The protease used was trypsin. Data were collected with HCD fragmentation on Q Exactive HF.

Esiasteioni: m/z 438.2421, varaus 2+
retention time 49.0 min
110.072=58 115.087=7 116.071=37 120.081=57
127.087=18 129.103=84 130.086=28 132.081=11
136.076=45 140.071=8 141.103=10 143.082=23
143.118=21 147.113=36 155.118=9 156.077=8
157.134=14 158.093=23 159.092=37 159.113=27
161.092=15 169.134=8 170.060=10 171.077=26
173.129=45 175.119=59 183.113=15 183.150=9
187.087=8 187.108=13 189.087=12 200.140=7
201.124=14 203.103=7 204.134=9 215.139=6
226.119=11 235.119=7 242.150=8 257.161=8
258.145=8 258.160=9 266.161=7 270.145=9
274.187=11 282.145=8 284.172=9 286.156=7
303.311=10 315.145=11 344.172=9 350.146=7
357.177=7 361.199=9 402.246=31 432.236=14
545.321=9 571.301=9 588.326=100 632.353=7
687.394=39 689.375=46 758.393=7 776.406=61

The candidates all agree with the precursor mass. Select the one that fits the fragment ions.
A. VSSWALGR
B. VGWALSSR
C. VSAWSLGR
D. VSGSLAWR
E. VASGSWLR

D
Matched b and y ions by option: 4 for A, 2 for B, 5 for C, 8 for D and 3 for E.

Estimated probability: 0.99
Peak annotations: 776.406 y7; 175.119 y1; 689.375 y6; 159.092 W immonium; 159.113 a2; 158.093 y1-NH3; 432.236 y3; 187.108 b2; 226.119 b3-H2O; 545.321 y4; 361.199 y2; 344.172 y2-NH3; 258.145 GSL internal; 758.393 y7-H2O; 632.353 y5